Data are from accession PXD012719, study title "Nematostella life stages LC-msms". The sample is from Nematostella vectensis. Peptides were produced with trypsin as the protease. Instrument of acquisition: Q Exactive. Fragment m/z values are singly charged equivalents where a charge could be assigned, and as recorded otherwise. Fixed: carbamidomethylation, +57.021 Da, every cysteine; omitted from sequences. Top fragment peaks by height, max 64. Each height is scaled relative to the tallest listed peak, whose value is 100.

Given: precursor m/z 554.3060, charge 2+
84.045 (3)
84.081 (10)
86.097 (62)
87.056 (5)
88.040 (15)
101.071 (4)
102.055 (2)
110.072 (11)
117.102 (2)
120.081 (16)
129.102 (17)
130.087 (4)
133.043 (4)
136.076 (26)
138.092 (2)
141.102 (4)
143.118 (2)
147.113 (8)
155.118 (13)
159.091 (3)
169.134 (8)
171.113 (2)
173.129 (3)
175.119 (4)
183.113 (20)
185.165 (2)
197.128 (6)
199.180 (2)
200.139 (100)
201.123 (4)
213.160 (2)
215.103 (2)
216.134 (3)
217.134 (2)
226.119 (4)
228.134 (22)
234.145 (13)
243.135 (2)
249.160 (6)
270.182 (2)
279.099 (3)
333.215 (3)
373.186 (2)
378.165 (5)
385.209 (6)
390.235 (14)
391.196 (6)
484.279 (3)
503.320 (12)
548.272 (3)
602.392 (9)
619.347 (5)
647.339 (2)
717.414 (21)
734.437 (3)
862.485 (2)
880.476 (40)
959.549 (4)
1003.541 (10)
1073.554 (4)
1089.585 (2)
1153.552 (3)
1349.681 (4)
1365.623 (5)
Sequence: NLYDVLGVSK
Probability correct: 0.99
Modifications: none; Elemental formula: C50H82N12O16; Theoretical neutral mass: 1106.5972 Da; Precursor mass error: +0.2 ppm; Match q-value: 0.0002; Taxon: Nematostella vectensis; Precursor neutral mass: 1106.597 Da; Residues the ladder does not order: N1-L2
Peak identities:
ion	m/z
Imm-K-NH3	84.081
Imm-L/I	86.097
a1	87.056
Imm-D	88.040
y1-H2O	129.102
y1-NH3	130.087
Imm-Y	136.076
internal LG-CO	143.118
y1	147.113
internal LG	171.113
internal VL-CO	185.165
a2	200.139
internal VL	213.160
internal DV	215.103
y2-H2O	216.134
b2	228.134
y2	234.145
internal VLG	270.182
internal YD	279.099
y3	333.215
b3-H2O	373.186
internal YDV	378.165
internal DVLG	385.209
y4	390.235
b3	391.196
y5	503.320
y6	602.392
y7	717.414
y8	880.476